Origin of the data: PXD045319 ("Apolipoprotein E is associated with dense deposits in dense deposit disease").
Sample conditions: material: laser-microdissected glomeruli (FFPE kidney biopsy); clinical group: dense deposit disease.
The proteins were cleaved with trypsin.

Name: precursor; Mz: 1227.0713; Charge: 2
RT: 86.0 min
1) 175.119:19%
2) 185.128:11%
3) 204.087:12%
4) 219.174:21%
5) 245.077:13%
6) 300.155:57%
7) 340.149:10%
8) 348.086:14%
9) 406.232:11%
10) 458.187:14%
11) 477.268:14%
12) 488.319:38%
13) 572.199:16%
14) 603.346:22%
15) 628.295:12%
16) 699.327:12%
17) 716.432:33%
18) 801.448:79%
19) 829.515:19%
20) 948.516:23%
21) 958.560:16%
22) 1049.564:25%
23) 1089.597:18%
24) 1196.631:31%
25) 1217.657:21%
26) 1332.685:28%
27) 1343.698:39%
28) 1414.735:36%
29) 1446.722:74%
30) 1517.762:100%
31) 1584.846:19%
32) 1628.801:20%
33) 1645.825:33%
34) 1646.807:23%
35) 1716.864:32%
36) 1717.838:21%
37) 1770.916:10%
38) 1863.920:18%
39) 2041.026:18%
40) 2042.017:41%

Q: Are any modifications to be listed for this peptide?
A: No reportable modification.

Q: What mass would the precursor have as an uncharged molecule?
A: That works out to 2452.128 Da: (m/z − 1.00728) × 2.

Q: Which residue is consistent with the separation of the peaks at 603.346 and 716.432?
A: The residue mass of leucine or isoleucine (L/I) is 113.084, which matches the gap of 113.086.

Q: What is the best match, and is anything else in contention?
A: ELDECFAQANDQMEILDSLIR
Certainty: 99%

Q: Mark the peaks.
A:
175.119 → y1
245.077 → int. DE
340.149 → b3-H2O
348.086 → int. DEC
488.319 → y4
572.199 → b5-H2O
603.346 → y5
716.432 → y6
829.515 → y7
958.560 → y8
1089.597 → y9
1217.657 → y10
1332.685 → y11
1446.722 → y12
1517.762 → y13
1628.801 → y14-NH3
1645.825 → y14
1716.864 → y15
1863.920 → y16

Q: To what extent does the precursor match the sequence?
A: Calc. m/z 1227.0698, error +1.2 ppm.

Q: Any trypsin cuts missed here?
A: No, none.

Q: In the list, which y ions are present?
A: y1, y4, y5, y6, y7, y8, y9, y10, y11, y12, y13, y14, y15 and y16.

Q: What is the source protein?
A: Desmoplakin (DSP, P15924), residues 106 to 126.